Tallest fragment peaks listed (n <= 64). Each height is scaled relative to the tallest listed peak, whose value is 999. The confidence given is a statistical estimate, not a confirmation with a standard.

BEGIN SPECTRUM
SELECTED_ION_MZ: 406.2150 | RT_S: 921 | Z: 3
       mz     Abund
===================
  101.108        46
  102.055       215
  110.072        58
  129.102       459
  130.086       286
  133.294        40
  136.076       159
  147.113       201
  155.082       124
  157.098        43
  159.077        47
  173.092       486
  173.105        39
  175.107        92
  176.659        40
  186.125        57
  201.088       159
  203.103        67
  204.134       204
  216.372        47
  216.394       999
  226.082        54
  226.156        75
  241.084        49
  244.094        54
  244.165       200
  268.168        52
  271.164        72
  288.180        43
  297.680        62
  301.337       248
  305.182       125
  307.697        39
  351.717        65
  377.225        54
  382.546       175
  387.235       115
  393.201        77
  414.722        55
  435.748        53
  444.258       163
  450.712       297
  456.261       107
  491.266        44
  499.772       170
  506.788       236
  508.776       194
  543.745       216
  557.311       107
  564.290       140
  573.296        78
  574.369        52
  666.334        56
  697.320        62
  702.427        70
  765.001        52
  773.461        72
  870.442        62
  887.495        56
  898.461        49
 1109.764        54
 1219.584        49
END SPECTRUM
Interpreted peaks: {"y1 +K": 147.113, "y2 +G": 204.134, "y3 +T": 305.182, "y5 +RL": 574.369, "y6 +Q": 702.427, "y6++": 351.717, "y7 +A": 773.461, "y7++": 387.235, "y8 +N": 887.495, "y8++": 444.258, "y9++ +E": 508.776, "y10++ +E": 573.296, "b2 +AE": 201.088, "y1-H2O": 129.102, "y1-NH3": 130.086, "y2-H2O": 186.125, "y8-NH3++": 435.748, "y9-H2O++": 499.772, "y10-H2O++": 564.290, "a2": 173.092, "immonium K": 101.108, "immonium E": 102.055}
Potential peptides:
1. AEENAQRLTGK [very strong]
Chemical formula: C49H85N17O19
Precursor mass error: +2.0 ppm
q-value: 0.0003
Species: Mus musculus
Neutral mass: 1215.623 Da
Order taken from the database: R7-L8

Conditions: Source species: Mus musculus. The proteins underwent trypsin digestion. Data were collected with HCD fragmentation on Q Exactive HF.